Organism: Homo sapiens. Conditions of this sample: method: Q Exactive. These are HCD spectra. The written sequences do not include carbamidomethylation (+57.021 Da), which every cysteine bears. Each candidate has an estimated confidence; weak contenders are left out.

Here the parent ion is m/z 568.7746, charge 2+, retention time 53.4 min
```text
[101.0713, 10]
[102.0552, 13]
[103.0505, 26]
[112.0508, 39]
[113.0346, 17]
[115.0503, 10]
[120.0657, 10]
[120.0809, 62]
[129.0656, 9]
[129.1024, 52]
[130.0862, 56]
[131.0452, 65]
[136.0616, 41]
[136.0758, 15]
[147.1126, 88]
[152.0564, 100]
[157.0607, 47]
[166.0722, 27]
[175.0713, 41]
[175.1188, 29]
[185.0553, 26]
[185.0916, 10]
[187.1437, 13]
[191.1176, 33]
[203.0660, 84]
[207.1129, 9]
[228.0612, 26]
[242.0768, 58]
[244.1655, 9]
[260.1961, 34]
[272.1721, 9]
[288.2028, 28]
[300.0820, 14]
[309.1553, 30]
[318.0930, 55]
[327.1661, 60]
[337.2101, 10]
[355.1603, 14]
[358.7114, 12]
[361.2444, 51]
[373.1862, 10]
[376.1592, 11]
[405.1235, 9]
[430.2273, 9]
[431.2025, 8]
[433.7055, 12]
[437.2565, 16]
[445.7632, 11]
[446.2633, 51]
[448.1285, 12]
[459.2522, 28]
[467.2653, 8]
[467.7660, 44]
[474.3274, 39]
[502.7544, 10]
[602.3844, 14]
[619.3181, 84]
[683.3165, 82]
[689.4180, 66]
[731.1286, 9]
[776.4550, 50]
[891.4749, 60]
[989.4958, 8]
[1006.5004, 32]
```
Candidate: (carb)-SDDSSQLTIK
How sure: 99%
Chemical formula: C45H77N13O21
Monoisotopic mass: 1135.5357 Da
Error: -0.9 ppm
Matched intensity: 38%
Backbone bonds with an ion: 9 of 9
Source protein: Neural cell adhesion molecule 1 (NCAM1, P13591)
Residues: 266-275
Protein's organism: Homo sapiens
Ions assigned:
| m/z | ion |
|---|---|
| 147.1126 | y1 |
| 689.4180 | y6 |
| 131.0452 | b1 |
| 891.4749 | y8 |
| 130.0862 | y1-NH3 |
| 318.0930 | internal DDS |
| 129.1024 | y1-H2O |
| 361.2444 | y3 |
| 776.4550 | y7 |
| 474.3274 | y4 |
| 260.1961 | y2 |
| 1006.5004 | y9 |
| 228.0612 | b2-H2O |
| 103.0505 | a1 |
| 602.3844 | y5 |
| 300.0820 | internal DDS-H2O |
| 448.1285 | b4 |
| 101.0713 | imm Q |
| 430.2273 | internal SQLT |
| 405.1235 | internal DDSS |